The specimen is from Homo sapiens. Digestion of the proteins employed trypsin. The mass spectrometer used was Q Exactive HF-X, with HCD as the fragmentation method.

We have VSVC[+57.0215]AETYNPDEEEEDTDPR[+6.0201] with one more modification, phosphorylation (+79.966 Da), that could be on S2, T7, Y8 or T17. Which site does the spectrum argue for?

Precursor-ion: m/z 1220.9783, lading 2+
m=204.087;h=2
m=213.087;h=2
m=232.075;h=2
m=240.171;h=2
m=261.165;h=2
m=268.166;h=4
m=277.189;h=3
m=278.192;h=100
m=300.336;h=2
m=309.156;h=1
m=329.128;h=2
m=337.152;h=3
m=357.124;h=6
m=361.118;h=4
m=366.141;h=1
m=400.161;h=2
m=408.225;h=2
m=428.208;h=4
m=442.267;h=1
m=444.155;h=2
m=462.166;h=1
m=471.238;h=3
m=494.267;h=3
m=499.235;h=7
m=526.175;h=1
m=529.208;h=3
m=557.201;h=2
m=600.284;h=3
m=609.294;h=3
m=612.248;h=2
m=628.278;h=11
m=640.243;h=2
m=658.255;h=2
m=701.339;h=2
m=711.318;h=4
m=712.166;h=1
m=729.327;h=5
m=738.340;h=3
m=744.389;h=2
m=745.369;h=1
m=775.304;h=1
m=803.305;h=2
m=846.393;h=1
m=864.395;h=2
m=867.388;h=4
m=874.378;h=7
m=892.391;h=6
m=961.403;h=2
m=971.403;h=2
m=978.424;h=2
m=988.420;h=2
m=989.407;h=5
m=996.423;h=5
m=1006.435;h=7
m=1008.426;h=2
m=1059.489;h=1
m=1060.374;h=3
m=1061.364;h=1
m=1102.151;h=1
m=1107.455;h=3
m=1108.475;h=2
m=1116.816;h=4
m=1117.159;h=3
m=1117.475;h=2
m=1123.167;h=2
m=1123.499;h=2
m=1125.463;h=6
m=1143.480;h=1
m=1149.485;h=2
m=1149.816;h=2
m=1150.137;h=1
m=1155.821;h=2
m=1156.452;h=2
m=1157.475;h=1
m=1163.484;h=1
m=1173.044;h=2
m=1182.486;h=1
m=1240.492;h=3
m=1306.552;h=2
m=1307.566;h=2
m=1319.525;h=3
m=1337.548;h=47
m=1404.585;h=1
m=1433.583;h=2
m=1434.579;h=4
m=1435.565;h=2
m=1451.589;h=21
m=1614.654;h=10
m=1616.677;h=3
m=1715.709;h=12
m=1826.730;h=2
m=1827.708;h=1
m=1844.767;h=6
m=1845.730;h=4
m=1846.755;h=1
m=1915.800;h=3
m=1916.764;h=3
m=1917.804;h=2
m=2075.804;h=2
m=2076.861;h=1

With the modification on S2 there is a fit to y14 at 1715.709, y16 at 1915.800 and y17 at 2075.804; with it on T7 there is not. Evidence: y13 at 1614.654, y14 at 1715.709 and y16 at 1915.800. Fits S2. Does not fit Y8. On the basis of y11 at 1337.548, y12 at 1451.589 and y14 at 1715.709, the site that fits is S2, not T17. The position is S2, as in VS[+79.9663]VC[+57.0215]AETYNPDEEEEDTDPR[+6.0201].

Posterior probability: 0.99
Identified fragments: 213.087: int(PD) | 232.075: int(C[+57.0215]A) | 261.165: y2-NH3 | 268.166: b3-H3PO4 | 278.192: y2 | 361.118: int(C[+57.0215]AE) | 366.141: b3 | 462.166: int(C[+57.0215]AET) | 494.267: y4 | 499.235: b5-H3PO4 | 526.175: b4 | 609.294: y5 | 628.278: b6-H3PO4 | 729.327: b7-H3PO4 | 738.340: y6 | 867.388: y7 | 892.391: b8-H3PO4 | 978.424: y8-H2O | 996.423: y8 | 1006.435: b9-H3PO4 | 1107.455: y9-H2O | 1125.463: y9 | 1240.492: y10 | 1319.525: y11-H2O | 1337.548: y11 | 1433.583: y12-H2O | 1434.579: y12-NH3 | 1451.589: y12 | 1614.654: y13 | 1715.709: y14 | 1826.730: y15-H2O | 1827.708: y15-NH3 | 1915.800: y16 | 2075.804: y17